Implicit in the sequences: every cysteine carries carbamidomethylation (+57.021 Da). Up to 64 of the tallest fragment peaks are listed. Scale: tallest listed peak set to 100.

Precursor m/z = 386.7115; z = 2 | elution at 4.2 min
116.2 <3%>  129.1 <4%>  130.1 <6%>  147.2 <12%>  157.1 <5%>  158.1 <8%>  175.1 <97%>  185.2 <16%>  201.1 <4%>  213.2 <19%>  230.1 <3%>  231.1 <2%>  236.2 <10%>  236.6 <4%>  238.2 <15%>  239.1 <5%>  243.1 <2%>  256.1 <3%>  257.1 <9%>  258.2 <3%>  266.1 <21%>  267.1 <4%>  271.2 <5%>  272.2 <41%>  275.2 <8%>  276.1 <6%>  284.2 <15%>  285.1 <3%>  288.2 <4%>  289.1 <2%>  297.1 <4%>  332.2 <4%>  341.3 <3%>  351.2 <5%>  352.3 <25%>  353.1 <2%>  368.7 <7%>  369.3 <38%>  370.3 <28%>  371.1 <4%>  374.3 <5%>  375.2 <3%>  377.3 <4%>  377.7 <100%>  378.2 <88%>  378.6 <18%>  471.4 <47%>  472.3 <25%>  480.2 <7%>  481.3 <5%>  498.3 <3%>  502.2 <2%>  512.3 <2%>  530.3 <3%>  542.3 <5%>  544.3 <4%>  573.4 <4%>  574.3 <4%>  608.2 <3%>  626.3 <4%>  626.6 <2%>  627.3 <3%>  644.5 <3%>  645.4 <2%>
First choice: ETAPVQK (confident)
Intensity explained: 30% | Bonds covered: 5 of 6 | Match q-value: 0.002 | Taxon: Prymnesium parvum | Observed mass: 771.408 Da | Order not fixed by the main ion series: E1-T2
Peak labels: y1 147.2, b2-18 213.2, y4^2+ 236.2, y2-18 257.1, y2 275.2, b3-18 284.2, y3 374.3, prec-18^2+ 377.7, y4 471.4, b5-18 480.2, b5 498.3, y5 542.3

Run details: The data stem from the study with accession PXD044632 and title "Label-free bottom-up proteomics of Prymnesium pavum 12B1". Origin (species): Prymnesium parvum. Recorded for this sample: strain: 12B1; material: lyophilized cell pellet; extract: tryptic peptides (urea/SDS lysate). The sample was digested using trypsin. The measurements used Orbitrap Fusion as the mass spectrometer and CID for fragmentation. Expect fragment mass errors of up to 0.5 m/z.